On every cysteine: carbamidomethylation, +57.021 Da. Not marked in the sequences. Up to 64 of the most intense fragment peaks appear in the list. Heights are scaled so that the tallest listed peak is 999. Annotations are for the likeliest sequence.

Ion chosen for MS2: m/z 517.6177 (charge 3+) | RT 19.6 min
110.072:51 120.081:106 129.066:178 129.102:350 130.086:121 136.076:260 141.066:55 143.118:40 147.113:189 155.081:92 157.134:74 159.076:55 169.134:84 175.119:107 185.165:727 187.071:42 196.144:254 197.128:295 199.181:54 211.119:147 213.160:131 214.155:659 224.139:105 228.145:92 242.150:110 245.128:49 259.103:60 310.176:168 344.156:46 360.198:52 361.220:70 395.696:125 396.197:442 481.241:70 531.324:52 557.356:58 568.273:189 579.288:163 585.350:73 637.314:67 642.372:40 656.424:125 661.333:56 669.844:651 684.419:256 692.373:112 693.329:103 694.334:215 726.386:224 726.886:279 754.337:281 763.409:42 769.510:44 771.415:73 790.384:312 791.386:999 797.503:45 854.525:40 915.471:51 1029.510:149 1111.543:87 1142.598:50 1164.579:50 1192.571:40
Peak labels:
- y1+, 147.11
- y2+, 310.18
- y4+, 481.24
- y5+, 568.27
- y7+, 754.34
- y10+, 1111.54
- y12++, 669.84
- y13++, 726.39
- b2+, 213.16
- b6+, 684.42
- b7+, 797.50
- b8+, 854.53
- y1-H2O+, 129.10
- y1-NH3+, 130.09
- y12-NH3++, 661.33
- a2+, 185.17
- a6+, 656.42
- a7+, 769.51
- int(SGN), 259.10
- F immonium, 120.08
- Y immonium, 136.08
- y13++ isotope, 726.89
Peptide: VIARPFIGESGNYK - 99%
Modified residues: none
Molecular formula: C71H111N19O20
Theoretical neutral mass: 1549.8253 Da
Mass error: +3.9 ppm
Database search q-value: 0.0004
Source protein: Phosphopentomutase (deoB, A3DD83)
Taxon: Acetivibrio thermocellus

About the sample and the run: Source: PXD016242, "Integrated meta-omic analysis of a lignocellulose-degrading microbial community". Conditions of this sample: organism: SEM1b microbial consortium (Ruminiclostridium thermocellum, Coprothermobacter proteolyticus, Methanothermobacter thermautotrophicus and others); material: cells from culture; medium: spruce cellulose medium; time: 38 h. The peptides come from proteins digested with trypsin. Instrument and fragmentation method: Q Exactive, HCD.